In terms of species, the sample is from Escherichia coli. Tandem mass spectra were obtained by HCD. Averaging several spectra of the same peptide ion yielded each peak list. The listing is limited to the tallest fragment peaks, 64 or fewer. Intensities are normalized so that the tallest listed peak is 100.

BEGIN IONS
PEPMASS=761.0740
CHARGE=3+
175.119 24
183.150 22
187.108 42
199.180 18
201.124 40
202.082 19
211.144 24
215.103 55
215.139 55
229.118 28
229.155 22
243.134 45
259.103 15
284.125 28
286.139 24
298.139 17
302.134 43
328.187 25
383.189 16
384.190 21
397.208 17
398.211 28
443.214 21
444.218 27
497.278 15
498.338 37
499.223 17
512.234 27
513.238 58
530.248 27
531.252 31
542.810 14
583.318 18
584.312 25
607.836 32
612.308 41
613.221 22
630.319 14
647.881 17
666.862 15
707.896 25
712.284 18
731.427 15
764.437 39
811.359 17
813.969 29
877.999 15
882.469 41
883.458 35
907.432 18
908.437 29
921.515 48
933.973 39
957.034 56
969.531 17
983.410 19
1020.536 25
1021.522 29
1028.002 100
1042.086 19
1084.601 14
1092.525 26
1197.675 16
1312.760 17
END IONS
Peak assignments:
175.119 → y1 +R
498.338 → y4 +PLL
882.469 → y8
731.427 → y14++
243.134 → b2 +LE
497.278 → y9-NH3++
215.139 → a2
883.458 → y8 13C
Possible peptides:
1) LEVSEDFPAVALKPGDDPLLR - high, 90%
Mods: none
Formula: C103H165N25O33
Monoisotopic mass: 2280.2002 Da
Matched intensity: 15%
Order not shown by the fragments: L1-E2, V3-F7, P8-K13, P14-D17, P18-L20